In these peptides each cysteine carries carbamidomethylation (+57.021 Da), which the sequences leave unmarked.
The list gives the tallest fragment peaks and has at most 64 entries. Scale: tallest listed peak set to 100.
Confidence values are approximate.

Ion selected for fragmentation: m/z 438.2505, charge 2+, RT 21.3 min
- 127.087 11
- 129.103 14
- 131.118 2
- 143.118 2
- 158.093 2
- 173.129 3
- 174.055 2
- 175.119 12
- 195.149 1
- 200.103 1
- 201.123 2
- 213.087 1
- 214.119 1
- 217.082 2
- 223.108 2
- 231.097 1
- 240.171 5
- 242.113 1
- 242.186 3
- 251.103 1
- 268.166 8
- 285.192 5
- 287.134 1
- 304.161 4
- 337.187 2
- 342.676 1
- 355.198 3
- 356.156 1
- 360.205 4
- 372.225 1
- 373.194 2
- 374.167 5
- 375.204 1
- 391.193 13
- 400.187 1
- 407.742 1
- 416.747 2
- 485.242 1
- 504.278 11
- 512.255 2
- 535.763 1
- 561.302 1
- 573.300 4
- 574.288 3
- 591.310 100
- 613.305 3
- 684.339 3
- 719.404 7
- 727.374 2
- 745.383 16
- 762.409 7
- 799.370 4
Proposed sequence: [Carbamyl]-LKSISER, probability 55% or LK[Carbamyl]SISER, probability 35%
Localization is not certain.
Protein: Lens fiber major intrinsic protein (MIP, P30301)
Precursor neutral mass: 874.486 Da
Peaks accounted for for the first candidate:
ion	m/z
a(1)	129.103
y(1)-NH3	158.093
internal-SI-CO	173.129
y(1)	175.119
internal-SI	201.123
internal-SE	217.082
b(2)-NH3	268.166
b(2)	285.192
y(2)-NH3	287.134
y(2)	304.161
b(3)-NH3	355.198
y(6)²⁺	360.205
b(3)	372.225
y(3)-NH3	374.167
y(3)	391.193
y(4)	504.278
y(5)-H2O	573.300
y(5)-NH3	574.288
y(5)	591.310
y(6)	719.404

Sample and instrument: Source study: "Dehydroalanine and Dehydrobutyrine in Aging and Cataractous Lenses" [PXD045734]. The material is from Homo sapiens. The study quantifies dehydroalanine and dehydrobutyrine modifications on human lens proteins as a function of donor age and age-related nuclear cataract. Lenses from donors of different age groups, with or without cataract, were dissected into regions and fractionated by solubility before label-free proteomics. Protein cleavage by trypsin. MS/MS on Q Exactive, fragmentation by HCD.